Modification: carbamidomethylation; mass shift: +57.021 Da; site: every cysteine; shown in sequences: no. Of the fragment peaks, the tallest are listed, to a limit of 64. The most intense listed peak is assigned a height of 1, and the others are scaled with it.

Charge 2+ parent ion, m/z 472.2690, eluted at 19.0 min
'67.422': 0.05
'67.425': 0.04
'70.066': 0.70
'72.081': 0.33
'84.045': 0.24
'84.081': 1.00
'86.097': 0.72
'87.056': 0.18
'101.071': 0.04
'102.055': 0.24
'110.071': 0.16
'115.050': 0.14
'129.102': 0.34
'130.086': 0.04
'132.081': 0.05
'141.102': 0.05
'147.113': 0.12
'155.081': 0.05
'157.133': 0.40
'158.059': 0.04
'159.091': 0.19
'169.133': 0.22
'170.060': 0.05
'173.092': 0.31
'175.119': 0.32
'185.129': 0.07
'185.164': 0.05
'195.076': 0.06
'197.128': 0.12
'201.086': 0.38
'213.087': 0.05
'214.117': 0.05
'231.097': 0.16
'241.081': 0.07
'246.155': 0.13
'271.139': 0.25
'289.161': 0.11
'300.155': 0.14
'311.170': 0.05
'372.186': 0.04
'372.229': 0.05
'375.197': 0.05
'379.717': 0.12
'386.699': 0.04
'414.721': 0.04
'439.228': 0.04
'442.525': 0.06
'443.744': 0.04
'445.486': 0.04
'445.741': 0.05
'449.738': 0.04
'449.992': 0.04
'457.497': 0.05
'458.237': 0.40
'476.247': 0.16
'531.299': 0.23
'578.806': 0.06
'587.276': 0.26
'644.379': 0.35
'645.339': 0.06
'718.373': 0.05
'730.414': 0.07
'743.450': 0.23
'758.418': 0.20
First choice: AEVIK(+114.04)NR
P(correct): 90%
Competing matches: AEVLK(+114.04)NR (5%)
The sequence fits with Ile and with Leu.
Mods: a diglycine remnant of ubiquitin on K5; Theoretical neutral mass: 942.5247 Da
Annotation (best match):
  175.12 y1
  289.16 y2
  531.30 y3
  644.38 y4
  743.45 y5
  372.23 y5²⁺
  201.09 b2
  300.16 b3
  173.09 a2
  72.08 imm. V
  84.05 imm. E-H2O
  86.10 imm. L/I
  87.06 imm. N
  102.06 imm. E

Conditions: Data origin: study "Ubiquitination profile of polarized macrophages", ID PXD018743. The biological material was derived from Mus musculus. Experimental condition: material: macrophages; treatment: vehicle (PBS); extract: K-ε-GG ubiquitin remnant peptide enrichment. Proteins were proteolysed with trypsin. Run on Q Exactive, fragmented with HCD.